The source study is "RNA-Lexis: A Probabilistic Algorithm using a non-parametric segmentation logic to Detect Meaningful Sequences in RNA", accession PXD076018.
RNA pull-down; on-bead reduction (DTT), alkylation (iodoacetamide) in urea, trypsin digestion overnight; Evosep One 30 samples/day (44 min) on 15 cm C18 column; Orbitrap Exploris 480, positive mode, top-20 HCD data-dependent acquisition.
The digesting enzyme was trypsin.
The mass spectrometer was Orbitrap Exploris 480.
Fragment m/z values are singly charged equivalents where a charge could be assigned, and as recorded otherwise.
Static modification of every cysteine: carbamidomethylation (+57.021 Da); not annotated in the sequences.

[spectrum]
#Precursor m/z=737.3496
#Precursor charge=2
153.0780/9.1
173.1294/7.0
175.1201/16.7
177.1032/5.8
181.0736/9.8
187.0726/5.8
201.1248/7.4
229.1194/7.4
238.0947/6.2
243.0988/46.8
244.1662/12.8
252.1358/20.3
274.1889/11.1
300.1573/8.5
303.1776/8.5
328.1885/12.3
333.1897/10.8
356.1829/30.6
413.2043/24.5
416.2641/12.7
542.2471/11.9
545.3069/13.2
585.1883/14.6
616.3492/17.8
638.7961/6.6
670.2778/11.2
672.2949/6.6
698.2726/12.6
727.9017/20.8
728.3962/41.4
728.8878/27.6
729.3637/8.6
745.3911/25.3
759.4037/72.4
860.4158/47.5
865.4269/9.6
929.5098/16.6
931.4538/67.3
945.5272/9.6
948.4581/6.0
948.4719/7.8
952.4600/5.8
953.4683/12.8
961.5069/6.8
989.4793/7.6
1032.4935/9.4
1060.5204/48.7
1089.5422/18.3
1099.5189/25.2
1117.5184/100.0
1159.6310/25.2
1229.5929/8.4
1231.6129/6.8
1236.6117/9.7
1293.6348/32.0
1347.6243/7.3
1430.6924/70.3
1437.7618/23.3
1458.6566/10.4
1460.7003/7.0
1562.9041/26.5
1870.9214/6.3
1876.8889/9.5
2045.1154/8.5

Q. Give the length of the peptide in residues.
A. Its length is 13 residues.

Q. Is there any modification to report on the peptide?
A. Yes, it has carbamylation on the N-terminus.

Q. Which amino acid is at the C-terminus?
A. The residue is arginine (R).

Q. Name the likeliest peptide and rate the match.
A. (carb)-HGFCGIPITDTGR
Estimated confidence: 0.85
Close rivals: something unlisted [0.15]

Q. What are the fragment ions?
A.
759.4037 → y7
1293.6348 → y12
1089.5422 → y10
175.1201 → y1
929.5098 → y9
333.1897 → y3
181.0736 → b1
1236.6117 → y11
153.0780 → a1
238.0947 → b2

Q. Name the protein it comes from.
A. Inosine-5'-monophosphate dehydrogenase 2 (IMPDH2, P12268), residues 137 to 149.

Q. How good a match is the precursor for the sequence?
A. With a calculated m/z of 737.3488, the error comes to +1.1 ppm.